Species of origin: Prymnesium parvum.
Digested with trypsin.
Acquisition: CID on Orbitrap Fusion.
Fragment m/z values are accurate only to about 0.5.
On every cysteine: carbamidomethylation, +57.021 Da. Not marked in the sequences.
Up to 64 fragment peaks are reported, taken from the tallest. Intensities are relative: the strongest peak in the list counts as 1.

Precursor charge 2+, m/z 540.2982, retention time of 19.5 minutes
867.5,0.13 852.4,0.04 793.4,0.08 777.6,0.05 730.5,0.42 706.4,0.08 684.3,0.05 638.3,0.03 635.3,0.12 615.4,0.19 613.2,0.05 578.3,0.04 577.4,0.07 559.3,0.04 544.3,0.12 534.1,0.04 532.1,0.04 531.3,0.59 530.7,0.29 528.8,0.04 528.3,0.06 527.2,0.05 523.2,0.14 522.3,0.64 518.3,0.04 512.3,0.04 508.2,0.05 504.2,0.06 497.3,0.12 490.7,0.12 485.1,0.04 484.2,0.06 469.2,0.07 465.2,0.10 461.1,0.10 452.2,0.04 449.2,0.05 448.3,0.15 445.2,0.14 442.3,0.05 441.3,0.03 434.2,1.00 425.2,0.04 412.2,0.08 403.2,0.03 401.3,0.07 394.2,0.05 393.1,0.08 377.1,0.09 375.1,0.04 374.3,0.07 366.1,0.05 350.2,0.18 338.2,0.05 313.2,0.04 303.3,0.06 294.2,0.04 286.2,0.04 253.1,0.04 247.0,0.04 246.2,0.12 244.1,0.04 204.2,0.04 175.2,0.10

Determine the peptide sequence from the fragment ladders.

Taking the precursor at m/z 540.2982 with its charge of 2+, we get a neutral mass of 1078.582 Da.

The y series is read from the C-terminus and starts from water plus a proton (19.018):
y1 175.2: +156.2 = R
y2 246.2: +71.0 = A
y3 303.3: +57.1 = G
y4 374.3: +71.0 = A
y5 445.2: +70.9 = A
y6 544.3: +99.1 = V
y7 615.4: +71.1 = A
y8 730.5: +115.1 = D
y9 867.5: +137.0 = H
From the end of the y ladder to the whole peptide (MH+): 212.1 = a mass that would fit D + P, or L/I + V

For the b series, read from the N-terminus and start from a proton (1.007):
b? 350.2: +349.2 = a mass that would fit W + Y
b? 465.2: +115.0 = D
b? 635.3: +170.1 = a mass that would fit A + V, or G + L/I
b? 706.4: +71.1 = A

Together the steps give (212.1 Da)HDAVAAGAR, with each open stretch written as its mass.

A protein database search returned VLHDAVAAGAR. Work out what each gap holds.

212.1 Da is VL, whose residues add up to 212.152.
The peptide's calculated mass is 1078.588 Da.

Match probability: 0.99
Peaks accounted for:
- y9++, 434.2
- precursor-H2O++, 531.3
- y8, 730.5
- y7, 615.4
- b3, 350.2
- y5, 445.2
- y9, 867.5
- y6, 544.3
- b6, 635.3
- y2, 246.2
- y10++, 490.7
- b4, 465.2
- y1, 175.2
- b7, 706.4
- y4, 374.3
- y3, 303.3
- b5-H2O, 518.3
- y3-NH3, 286.2